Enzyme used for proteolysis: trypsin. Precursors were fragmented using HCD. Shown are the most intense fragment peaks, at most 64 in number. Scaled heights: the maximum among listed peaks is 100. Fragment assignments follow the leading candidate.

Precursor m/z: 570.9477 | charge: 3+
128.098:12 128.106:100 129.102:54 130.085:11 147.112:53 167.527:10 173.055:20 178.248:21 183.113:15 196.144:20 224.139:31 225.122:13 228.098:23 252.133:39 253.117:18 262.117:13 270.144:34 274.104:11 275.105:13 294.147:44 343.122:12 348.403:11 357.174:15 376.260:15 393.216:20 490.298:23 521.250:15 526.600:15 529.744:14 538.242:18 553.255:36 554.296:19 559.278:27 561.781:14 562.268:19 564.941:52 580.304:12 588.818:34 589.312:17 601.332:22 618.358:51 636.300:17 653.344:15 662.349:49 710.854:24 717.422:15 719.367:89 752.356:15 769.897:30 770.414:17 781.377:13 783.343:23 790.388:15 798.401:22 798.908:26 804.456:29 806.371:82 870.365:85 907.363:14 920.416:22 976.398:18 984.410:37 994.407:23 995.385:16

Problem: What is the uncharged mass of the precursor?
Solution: Taking the proton mass 1.00728 off the m/z and then multiplying by 3 gives 1709.821 Da.

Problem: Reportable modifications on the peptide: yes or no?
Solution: Yes, this peptide carries deamidation on N1.

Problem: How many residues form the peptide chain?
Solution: 15 residues.

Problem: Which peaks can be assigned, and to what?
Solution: 147.112 -> y1 +K; 376.260 -> y3 +TK; 490.298 -> y4 +N; 618.358 -> y5 +Q; 717.422 -> y6 +V; 804.456 -> y7 +S; 588.818 -> y10²⁺ +DKE; 662.349 -> y11²⁺ +F; 719.367 -> y12²⁺ +N; 769.897 -> y13²⁺ +T; 798.401 -> y14²⁺ +G; 173.055 -> b2 +N(deam)G; 274.104 -> b3 +T; 907.363 -> b8; 994.407 -> b9 +S; 129.102 -> y1-H2O; 130.085 -> y1-NH3; 601.332 -> y5-NH3; 580.304 -> y10-NH3²⁺; 653.344 -> y11-H2O²⁺; 710.854 -> y12-NH3²⁺; 976.398 -> b9-H2O; 538.242 -> b10-H2O²⁺; 564.941 -> precursor-H2O³⁺; 798.908 -> y14²⁺ M+1

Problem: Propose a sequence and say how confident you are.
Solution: N(deam)GTNFDKESVQNTKK
Est. probability: 0.98

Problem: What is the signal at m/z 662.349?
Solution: The signal at m/z 662.349 corresponds to y11²⁺, namely the last 11 residues (FDKESVQNTKK), charge 2+.

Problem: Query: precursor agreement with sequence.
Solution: From the calculated m/z, 570.9480, an error of -0.5 ppm follows.

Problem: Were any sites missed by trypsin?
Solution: The missed-cleavage count is 2, with no cut after K7 and K14.

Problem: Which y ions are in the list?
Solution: y1, y3, y4, y5, y6, y7, y10, y11, y12, y13 and y14.